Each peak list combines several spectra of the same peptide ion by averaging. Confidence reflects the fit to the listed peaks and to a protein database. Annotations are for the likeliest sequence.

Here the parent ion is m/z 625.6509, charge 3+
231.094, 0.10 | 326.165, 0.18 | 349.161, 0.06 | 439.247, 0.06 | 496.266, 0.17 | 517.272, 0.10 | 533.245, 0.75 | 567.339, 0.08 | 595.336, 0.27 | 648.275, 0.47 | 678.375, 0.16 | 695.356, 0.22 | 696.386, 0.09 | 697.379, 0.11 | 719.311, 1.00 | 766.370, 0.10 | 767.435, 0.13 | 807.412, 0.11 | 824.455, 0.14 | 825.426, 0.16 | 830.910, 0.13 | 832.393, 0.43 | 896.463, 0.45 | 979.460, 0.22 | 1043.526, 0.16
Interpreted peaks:
231.094 TE internal
326.165 b3
349.161 y3
439.247 b4
496.266 b5
533.245 y5
567.339 a6
595.336 b6
648.275 y6
678.375 b7-H2O
696.386 b7
719.311 y7
766.370 y15-H2O++
807.412 b8-H2O
825.426 b8
832.393 y8
896.463 b9
979.460 y9
1043.526 b10
Peptide call: DPILGVTEAFLADPSSDK [confident, 99%]
Calculated mass: 1873.9309 Da

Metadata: The sample is from Zea mays. How were the ions fragmented? By CID.